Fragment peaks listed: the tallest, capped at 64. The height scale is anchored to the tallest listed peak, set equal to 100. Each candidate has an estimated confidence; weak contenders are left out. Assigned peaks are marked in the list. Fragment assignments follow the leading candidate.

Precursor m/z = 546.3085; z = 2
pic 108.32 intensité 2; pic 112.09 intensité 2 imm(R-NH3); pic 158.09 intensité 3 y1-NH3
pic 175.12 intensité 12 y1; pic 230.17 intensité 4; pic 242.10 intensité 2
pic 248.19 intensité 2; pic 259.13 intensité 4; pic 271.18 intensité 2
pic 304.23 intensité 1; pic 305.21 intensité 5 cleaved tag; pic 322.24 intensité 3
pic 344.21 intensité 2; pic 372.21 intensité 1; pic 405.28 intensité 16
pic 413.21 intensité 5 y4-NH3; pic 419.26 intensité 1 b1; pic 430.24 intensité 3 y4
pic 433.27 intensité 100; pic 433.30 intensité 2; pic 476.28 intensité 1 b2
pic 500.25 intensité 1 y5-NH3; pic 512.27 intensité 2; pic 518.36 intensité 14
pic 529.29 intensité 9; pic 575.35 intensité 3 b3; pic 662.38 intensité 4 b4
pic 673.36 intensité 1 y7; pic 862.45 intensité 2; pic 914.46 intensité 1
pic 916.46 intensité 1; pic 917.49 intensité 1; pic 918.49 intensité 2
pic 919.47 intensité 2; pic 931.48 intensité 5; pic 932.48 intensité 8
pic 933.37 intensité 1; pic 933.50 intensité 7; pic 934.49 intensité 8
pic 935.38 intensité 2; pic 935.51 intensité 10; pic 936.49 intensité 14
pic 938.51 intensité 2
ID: (tmtpro)-NGVSPGTR, probable
Modified residues: a TMTpro tag on the N-terminus | Formula: C39[13C]7H79N13[15N]2O15 | Monoisotopic mass: 1090.6056 Da | Precursor error: -2.9 ppm | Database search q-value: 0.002

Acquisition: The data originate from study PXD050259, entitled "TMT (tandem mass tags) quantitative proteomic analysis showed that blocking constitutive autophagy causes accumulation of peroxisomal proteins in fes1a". Source organism: Arabidopsis thaliana. Conditions of this sample: material: seedlings; medium: MS solid medium. Enzyme used for proteolysis: trypsin. Fragmentation was carried out by HCD, with Q Exactive HF as the instrument.